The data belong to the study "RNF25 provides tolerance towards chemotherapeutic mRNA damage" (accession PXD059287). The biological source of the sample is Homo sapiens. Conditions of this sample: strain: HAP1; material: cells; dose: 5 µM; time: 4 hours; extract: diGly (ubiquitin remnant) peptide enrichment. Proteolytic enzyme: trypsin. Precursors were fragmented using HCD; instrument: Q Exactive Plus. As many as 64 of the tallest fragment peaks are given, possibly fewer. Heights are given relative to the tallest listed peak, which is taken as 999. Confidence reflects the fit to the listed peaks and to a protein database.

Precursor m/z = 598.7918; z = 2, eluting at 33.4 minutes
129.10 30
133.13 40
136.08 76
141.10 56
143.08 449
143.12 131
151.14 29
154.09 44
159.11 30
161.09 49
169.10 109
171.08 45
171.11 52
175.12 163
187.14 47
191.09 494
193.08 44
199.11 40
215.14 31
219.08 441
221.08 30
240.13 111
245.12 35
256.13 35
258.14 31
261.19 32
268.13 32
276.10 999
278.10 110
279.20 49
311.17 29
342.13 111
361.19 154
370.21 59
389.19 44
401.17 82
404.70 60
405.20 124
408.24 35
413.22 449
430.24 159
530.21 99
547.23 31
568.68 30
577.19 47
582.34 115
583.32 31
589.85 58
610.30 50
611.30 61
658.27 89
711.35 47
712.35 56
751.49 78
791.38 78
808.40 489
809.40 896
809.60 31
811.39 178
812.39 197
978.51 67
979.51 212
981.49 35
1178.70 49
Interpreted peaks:
151.14,y1 +K[Label:2H(4)]
279.20,y2 +Q
408.24,y3 +E
610.30,y5 +SD
711.35,y6 +T
808.40,y7 +P
404.70,y7++
978.51,y9 +GL
219.08,b2 +SM
276.10,b3 +G
389.19,b4 +L
133.13,y1-H2O
261.19,y2-H2O
191.09,a2
361.19,a4
401.17,internal PTSD
530.21,internal PTSDE
658.27,internal PTSDEQ
Assignment: SMGLPTSDEQK[Label:2H(4)] (99%)
Modified residues: a SILAC label on K11
Calculated mass: 1195.5693 Da
Mass error: -0.2 ppm
Protein's organism: Homo sapiens
Observed mass: 1195.569 Da